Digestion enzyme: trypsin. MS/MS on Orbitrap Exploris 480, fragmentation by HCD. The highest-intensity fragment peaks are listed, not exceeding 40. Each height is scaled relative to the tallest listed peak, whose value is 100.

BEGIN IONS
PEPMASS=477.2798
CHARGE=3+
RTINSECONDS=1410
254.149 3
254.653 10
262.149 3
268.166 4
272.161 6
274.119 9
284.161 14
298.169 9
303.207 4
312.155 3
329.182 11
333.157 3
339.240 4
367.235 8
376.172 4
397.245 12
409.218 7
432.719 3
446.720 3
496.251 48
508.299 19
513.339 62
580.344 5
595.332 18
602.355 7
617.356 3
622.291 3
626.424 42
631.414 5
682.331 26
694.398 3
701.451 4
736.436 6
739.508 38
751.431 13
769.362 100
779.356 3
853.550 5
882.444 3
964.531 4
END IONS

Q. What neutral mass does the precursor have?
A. 1428.818 Da; that is (m/z − 1.00728) times 3.

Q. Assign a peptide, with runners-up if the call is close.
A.
- PVIGVGGVGVSPVHR (confidence 99%)

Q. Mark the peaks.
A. [(508.299, "y4"), (595.332, "y5"), (254.653, "y4++"), (298.169, "y5++"), (367.235, "b4"), (736.436, "b9"), (580.344, "b7"), (339.240, "a4"), (964.531, "y10"), (694.398, "y6"), (617.356, "y13++")]

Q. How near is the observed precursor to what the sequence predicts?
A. The expected m/z is 477.2807, making the error -1.8 ppm.

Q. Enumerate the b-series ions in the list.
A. b4, b7 and b9.

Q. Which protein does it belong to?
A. GNAT family N-acetyltransferase (HNV28_31990, A0A7Y4MU70), residues 84 to 98; number of other genes with the same peptide: 1.